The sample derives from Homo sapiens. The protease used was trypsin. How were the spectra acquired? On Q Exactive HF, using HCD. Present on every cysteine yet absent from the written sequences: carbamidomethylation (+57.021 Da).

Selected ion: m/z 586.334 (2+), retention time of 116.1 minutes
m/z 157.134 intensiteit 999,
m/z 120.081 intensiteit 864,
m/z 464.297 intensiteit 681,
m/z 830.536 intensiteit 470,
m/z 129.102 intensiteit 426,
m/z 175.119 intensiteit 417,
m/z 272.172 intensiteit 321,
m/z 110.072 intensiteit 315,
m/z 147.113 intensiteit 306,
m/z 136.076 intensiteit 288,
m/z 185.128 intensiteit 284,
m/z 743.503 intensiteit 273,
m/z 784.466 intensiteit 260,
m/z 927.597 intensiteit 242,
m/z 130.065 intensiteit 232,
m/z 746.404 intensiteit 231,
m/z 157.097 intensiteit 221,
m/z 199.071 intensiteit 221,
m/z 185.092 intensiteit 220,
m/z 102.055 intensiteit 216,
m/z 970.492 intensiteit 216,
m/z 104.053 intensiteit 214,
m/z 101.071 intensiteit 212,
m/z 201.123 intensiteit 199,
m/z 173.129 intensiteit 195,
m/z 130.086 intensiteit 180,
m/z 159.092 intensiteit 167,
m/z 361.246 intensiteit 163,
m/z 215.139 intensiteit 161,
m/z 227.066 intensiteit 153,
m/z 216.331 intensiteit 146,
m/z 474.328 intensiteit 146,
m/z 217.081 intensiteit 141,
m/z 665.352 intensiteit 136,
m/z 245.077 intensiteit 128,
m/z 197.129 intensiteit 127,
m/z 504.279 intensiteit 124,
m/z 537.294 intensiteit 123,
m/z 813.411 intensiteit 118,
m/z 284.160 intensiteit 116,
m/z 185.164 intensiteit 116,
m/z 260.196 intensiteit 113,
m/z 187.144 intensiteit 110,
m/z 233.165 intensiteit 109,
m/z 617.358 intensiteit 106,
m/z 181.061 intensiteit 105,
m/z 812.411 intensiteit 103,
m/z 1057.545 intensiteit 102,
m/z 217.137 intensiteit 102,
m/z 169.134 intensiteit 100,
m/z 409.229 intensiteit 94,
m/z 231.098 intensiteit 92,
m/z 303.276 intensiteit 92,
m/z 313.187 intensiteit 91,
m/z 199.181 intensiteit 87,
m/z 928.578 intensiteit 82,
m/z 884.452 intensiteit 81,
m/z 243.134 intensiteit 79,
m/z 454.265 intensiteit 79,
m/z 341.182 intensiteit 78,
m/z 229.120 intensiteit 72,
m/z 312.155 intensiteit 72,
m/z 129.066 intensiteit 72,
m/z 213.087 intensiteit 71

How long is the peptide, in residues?
11 residues long.

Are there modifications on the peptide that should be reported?
No, none.

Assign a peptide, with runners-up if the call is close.
EDPSGVILTLK, high

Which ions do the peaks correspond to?
a1: 102.055
y1-H2O: 129.102
y1-NH3: 130.086
y1: 147.113
a2: 217.081
b2-H2O: 227.066
b2: 245.077
y2: 260.196
int(PSGV): 341.182
y3: 361.246
int(PSGVI): 454.265
y9++: 464.297
y4: 474.328
y7: 743.503
y8: 830.536
y9: 927.597
Probable co-eluting peptide: AIEEGVNHMWTVSAFQQHPR, charge 4, m/z 585.04; its peaks: y1 175.119, b2 185.128, y2 272.172, y3 409.229, y4 537.294, y5 665.352, y6 812.411, y8 970.492